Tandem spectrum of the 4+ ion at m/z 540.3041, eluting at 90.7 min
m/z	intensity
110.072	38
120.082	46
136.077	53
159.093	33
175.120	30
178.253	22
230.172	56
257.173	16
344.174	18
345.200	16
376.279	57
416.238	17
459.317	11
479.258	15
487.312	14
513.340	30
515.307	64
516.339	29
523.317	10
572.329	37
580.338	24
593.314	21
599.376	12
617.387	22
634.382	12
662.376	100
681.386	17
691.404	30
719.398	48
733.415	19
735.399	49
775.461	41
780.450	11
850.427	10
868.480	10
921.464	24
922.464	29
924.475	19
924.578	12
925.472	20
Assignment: (+229.16)-FLQDHSIDAEFIHK(+229.16)
Certainty: high, 90%
Mods: a TMT 6/10/11-plex tag on the N-terminus and a TMT 6/10/11-plex tag on K14; Monoisotopic mass: 2157.1624 Da; Error: +11.5 ppm; From protein: Carbamoyl-phosphate synthase, large subunit (Dhaf_0352, B8G1P6); Protein positions: 977-990; Protein's organism: Desulfitobacterium hafniense; Neutral mass: 2157.187 Da
Identified fragments: [(376.28, "y1"), (513.34, "y2"), (257.17, "y2^2"), (733.42, "b4"), (479.26, "b6^2"), (593.31, "b8^2"), (110.07, "Imm-H"), (120.08, "Imm-F"), (230.17, "whole tag")]

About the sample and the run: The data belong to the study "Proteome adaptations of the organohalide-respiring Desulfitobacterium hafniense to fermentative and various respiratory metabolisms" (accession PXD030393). The biological material was derived from Desulfitobacterium hafniense DCB-2. Conditions of this sample: strain: DCB-2; material: cells; extract: OFF-Gel peptide fraction; fraction: 05. Digestion of the proteins employed trypsin. Mass spectrometer Orbitrap Fusion Lumos, fragmentation HCD.